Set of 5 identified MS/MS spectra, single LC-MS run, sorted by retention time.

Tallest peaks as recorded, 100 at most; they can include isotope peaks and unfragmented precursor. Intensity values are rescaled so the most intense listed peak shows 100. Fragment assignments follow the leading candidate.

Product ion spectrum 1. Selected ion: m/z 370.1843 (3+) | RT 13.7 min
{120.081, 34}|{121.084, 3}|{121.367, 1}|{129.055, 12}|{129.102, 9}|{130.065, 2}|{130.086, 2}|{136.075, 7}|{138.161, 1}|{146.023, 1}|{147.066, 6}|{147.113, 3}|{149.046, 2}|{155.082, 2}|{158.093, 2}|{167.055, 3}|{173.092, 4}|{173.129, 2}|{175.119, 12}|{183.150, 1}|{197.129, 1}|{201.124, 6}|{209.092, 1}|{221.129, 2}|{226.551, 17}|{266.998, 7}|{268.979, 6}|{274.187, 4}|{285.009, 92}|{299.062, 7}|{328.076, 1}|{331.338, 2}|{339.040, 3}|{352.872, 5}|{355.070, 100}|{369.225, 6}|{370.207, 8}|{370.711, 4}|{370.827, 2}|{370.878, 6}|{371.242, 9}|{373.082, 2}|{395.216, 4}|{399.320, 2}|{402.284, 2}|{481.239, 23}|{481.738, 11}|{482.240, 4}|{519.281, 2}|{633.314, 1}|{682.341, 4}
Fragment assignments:
175.119  y1
274.187  y2
633.314  y5
395.216  y6 2+
481.239  y8 2+
158.093  y1-NH3
120.081  immonium F
121.084  immonium F isotope
481.738  y8 2+ isotope
482.240  y8 2+ 2nd isotope
Shortlist:
1) FGDREETVR (0.99)
Formula: C46H73N15O17
Bond coverage: 5 of 8
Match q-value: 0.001

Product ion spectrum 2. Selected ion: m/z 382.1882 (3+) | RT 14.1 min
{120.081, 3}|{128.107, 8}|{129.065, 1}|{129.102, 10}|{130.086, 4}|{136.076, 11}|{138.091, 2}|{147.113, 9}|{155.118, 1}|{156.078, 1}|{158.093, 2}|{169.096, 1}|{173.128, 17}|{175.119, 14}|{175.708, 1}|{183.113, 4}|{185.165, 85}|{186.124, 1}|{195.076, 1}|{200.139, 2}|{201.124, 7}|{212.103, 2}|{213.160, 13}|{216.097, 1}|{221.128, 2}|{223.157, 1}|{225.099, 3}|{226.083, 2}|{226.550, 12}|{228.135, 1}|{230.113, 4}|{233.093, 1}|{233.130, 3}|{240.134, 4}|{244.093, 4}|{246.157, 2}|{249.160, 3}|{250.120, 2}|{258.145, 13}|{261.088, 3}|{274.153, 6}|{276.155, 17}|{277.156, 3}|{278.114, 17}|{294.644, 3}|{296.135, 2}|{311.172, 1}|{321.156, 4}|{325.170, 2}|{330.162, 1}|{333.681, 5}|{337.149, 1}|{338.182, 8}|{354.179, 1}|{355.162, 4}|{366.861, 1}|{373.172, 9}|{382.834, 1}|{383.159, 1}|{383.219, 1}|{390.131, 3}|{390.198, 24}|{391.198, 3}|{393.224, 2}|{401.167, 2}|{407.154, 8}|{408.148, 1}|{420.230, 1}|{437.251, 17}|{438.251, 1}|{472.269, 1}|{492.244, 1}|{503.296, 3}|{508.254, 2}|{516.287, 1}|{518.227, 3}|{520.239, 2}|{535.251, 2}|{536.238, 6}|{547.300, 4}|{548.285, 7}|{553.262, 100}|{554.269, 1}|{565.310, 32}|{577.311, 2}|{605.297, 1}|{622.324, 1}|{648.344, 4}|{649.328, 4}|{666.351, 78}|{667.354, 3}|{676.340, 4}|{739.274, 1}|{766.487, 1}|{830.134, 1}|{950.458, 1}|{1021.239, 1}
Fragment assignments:
175.119  y1
246.157  y2
393.224  y3
508.254  y4
225.099  b2
296.135  b3
158.093  y1-NH3
120.081  immonium F
Shortlist:
1) SHAVNQDFAR (0.90)
Formula: C48H73N17O16
Bond coverage: 6 of 9
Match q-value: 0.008

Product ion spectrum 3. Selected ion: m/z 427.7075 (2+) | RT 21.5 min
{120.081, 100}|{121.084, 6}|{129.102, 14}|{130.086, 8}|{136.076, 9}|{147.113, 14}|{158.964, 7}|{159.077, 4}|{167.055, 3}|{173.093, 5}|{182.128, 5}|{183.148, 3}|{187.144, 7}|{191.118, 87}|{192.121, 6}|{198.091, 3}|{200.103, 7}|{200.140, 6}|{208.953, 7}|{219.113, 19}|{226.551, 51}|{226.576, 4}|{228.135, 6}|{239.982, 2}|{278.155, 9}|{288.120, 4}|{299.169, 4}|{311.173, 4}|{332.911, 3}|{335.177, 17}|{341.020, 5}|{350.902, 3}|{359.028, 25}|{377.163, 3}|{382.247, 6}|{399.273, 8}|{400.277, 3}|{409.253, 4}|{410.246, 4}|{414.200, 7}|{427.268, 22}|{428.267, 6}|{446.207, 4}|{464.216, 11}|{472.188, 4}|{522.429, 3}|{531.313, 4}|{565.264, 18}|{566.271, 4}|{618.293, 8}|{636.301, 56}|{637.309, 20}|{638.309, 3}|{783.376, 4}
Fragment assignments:
147.113  y1
278.155  y2
335.177  y3
464.216  y4
565.264  y5
636.301  y6
783.376  y7
219.113  b2
129.102  y1-H2O
130.086  y1-NH3
446.207  y4-H2O
618.293  y6-H2O
191.118  a2
173.093  int(AT)
288.120  int(TEG)
120.081  immonium F
121.084  immonium F isotope
192.121  a2 isotope
566.271  y5 isotope
637.309  y6 isotope
638.309  y6 2nd isotope
Shortlist:
1) AFATEGMK (0.99)
Formula: C37H59N9O12S
Bond coverage: 7 of 7
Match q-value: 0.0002

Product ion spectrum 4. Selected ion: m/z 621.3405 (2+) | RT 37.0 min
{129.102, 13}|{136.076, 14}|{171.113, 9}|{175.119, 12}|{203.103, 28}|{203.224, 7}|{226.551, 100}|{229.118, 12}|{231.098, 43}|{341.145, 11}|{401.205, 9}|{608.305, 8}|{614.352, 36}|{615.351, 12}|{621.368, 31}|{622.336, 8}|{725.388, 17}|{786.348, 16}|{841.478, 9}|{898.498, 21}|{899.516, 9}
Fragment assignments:
614.352  y6
841.478  y8
898.498  y9
231.098  b2
401.205  b4
725.388  b7
129.102  y1-H2O
203.103  a2
171.113  int(LG)
615.351  y6 isotope
Shortlist:
1) TELGVQPAGEIK (0.90)
Formula: C54H92N14O19
Bond coverage: 5 of 11
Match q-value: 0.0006

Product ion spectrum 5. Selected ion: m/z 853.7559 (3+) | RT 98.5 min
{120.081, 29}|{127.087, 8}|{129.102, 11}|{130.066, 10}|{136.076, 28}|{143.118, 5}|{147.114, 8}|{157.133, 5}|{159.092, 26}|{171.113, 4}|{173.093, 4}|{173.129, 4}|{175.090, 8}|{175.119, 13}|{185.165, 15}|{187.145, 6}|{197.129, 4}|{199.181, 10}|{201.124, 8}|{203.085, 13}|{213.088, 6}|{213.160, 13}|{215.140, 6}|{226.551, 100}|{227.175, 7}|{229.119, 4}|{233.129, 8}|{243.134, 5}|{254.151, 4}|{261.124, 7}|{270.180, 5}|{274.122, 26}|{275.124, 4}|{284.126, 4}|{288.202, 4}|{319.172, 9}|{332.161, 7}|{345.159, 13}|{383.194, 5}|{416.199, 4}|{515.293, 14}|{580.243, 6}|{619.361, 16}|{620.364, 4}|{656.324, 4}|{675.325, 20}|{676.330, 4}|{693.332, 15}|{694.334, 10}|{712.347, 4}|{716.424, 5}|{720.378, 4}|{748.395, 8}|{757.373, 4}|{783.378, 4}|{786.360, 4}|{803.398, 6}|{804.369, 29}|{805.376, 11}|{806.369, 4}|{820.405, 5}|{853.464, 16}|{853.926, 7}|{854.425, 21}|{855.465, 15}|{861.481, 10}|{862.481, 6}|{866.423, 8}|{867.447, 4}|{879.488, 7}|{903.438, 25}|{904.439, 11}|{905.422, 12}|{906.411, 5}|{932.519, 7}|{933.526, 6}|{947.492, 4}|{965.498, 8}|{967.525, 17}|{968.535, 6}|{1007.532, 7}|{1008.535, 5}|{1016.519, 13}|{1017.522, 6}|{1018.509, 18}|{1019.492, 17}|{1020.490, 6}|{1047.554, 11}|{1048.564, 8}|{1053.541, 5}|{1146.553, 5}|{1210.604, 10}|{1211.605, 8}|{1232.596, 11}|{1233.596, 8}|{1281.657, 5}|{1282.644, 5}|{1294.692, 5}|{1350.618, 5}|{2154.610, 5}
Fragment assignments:
175.119  y1
619.361  y5
748.395  y6
861.481  y7
932.519  y8
1047.554  y9
1210.604  y10
1281.657  y11
580.243  b5
693.332  b6
905.422  b8
1018.509  b9
675.325  b12 2+
1019.492  b18 2+
332.161  int(PYA)
120.081  immonium F
136.076  immonium Y
620.364  y5 isotope
694.334  b6 isotope
862.481  y7 isotope
933.526  y8 isotope
1048.564  y9 isotope
1211.605  y10 isotope
Shortlist:
1) [+42.0106]-SGQHQLPDLPYAYDALEPFISR (0.99)
Formula: C117H171N29O36
Bond coverage: 13 of 21
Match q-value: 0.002
Likely also present: AMAAPGVETVEATVSELVEC[+57.0215]PVSGR, 3+, precursor 853.75. Ions: b2 203.085, b3 274.122, y3 319.172, b4 345.159, y5 515.293, y7 804.369, y8 903.438, y9 1016.519, y11 1232.596

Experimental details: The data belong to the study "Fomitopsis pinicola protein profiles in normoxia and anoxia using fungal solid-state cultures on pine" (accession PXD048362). The sample was sourced from Fomitopsis pinicola. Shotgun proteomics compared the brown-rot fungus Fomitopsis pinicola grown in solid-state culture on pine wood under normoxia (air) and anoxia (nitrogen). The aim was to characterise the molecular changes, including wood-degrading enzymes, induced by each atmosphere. Protease: trypsin. Measured on Orbitrap Exploris 480.